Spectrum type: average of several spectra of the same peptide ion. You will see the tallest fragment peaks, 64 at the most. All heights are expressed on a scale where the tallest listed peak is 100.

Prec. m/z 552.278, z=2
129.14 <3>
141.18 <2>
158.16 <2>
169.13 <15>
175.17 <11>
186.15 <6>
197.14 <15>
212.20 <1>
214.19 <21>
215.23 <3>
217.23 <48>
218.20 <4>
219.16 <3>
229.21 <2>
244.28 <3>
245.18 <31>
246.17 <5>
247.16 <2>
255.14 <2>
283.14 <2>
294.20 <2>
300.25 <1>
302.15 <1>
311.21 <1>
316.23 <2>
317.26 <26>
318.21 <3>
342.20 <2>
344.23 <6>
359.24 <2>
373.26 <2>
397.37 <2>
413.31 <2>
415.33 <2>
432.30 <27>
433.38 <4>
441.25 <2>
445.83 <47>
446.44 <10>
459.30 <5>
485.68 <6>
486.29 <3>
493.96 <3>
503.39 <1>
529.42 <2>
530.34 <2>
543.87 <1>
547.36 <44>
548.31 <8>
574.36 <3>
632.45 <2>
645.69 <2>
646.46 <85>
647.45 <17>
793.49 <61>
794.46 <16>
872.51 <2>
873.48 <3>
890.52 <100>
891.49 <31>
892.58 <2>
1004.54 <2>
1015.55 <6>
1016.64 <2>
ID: VNPFVDDAAR
Probability correct: 99%
Could also be: nothing close
Modified residues: none; Chemical formula: C48H74N14O16; Share of listed intensity explained: 73%; Backbone bonds with an ion: 7 of 9; Order not shown by the fragments: V1-N2
Fragment annotation:
175.17 y_1
186.15 a_2
197.14 b_2-NH3
214.19 b_2
229.21 y_2-NH3
283.14 a_3
294.20 b_3-NH3
317.26 y_3
432.30 y_4
433.38 y_4 M+1
445.83 y_8(2+)
493.96 y_9-H2O(2+)
530.34 y_5-NH3
547.36 y_5
548.31 y_5 M+1
646.46 y_6
647.45 y_6 M+1
793.49 y_7
794.46 y_7 M+1
873.48 y_8-NH3
890.52 y_8
891.49 y_8 M+1

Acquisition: Sample: Zea mays. Fragmentation = HCD. Fragment tolerance: 0.5 m/z.